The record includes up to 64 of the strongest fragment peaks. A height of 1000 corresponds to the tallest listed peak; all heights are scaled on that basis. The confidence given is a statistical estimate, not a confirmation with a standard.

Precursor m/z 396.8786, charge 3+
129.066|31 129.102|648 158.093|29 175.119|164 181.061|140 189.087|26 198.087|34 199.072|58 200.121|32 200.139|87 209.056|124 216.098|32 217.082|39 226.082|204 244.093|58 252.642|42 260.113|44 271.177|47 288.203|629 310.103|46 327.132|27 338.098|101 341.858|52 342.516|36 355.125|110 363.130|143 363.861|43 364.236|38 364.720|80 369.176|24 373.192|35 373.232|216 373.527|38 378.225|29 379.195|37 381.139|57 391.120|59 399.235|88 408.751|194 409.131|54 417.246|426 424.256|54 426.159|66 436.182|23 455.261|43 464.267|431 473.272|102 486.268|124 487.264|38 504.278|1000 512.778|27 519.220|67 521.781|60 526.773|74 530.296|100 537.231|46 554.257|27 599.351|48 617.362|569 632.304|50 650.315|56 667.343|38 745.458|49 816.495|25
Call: ENEAKLSELR, probability 0.99
Modifications: none
Intensity explained: 69%
Cleavages seen: 9 of 9
Observed mass: 1187.614 Da
Fragment matches: y4 = 504.278; y2 = 288.203; y5 = 617.362; y8-H2O++ = 464.267; y3 = 417.246; y6++ = 373.232; b2-H2O = 226.082; y7++ = 408.751; y1 = 175.119; y4-H2O = 486.268; b3-H2O = 355.125; y8++ = 473.272; y9++ = 530.296; y3-H2O = 399.235; internal AK = 200.139; y6-NH3++ = 364.720; b4-H2O = 426.159; y9-NH3++ = 521.781; internal SE-H2O = 199.072; b2 = 244.093; y6 = 745.458; y5-H2O = 599.351; y2-NH3 = 271.177; y4++ = 252.642; internal SE = 217.082; b6-H2O = 667.343; y3-H2O++ = 200.121; a2 = 216.098; y1-NH3 = 158.093; b5-H2O = 554.257; internal SE-CO = 189.087; y7 = 816.495

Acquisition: Experimental condition: run type: standard. The technique used to fragment the peptides was HCD. The peptides are synthetic standards.